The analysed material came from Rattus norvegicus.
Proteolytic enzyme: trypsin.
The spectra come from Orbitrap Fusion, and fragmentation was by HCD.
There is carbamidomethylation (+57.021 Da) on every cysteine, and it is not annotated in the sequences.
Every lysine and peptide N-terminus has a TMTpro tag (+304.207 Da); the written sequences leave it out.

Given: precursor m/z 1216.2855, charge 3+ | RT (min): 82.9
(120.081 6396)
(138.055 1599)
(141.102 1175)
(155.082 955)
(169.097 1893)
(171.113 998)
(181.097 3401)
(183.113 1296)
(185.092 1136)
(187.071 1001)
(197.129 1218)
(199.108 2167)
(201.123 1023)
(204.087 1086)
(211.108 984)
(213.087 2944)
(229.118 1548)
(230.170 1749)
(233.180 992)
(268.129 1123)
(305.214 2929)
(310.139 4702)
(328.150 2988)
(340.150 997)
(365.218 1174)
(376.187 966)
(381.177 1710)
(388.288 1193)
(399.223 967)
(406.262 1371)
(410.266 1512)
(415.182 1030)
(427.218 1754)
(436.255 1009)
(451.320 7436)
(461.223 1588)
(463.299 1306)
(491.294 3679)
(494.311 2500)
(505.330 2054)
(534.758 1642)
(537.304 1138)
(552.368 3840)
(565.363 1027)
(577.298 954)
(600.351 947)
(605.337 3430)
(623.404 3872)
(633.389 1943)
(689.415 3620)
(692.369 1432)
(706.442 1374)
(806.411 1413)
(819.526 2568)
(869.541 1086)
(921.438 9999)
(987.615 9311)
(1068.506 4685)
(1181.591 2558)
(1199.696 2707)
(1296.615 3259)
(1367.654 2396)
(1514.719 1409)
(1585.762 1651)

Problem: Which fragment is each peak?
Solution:
- immonium F, 120.081
- int PA-CO, 141.102
- int PA, 169.097
- int PT-CO, 171.113
- int PT-H2O, 181.097
- int SP, 185.092
- int DA, 187.071
- int VP, 197.129
- int PT, 199.108
- int ID-CO, 201.123
- int PD, 213.087
- int ID, 229.118
- intact tag, 305.214
- int PDP, 310.139
- int PTE, 328.150
- int DFI, 376.187
- int PDPA, 381.177
- int SPTE, 415.182
- int PTEV, 427.218
- y1, 451.320
- a1, 463.299
- b1, 491.294
- y2, 552.368
- b2, 605.337
- y3, 623.404
- b3, 692.369
- y4-CH4SO, 706.442
- b4, 806.411
- y5-CH4SO, 819.526
- b5, 921.438
- y7-CH4SO, 987.615
- b6, 1068.506
- b7, 1181.591
- y9-CH4SO, 1199.696
- b8, 1296.615
- b9, 1367.654
- b10, 1514.719
- b11, 1585.762

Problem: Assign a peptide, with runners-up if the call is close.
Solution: WNSNDFIDAFASPTEVEGVPDPAIM[Oxidation]ATK - 90%

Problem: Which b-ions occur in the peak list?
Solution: b1, b2, b3, b4, b5, b6, b7, b8, b9, b10 and b11.

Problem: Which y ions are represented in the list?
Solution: y1, y2 and y3.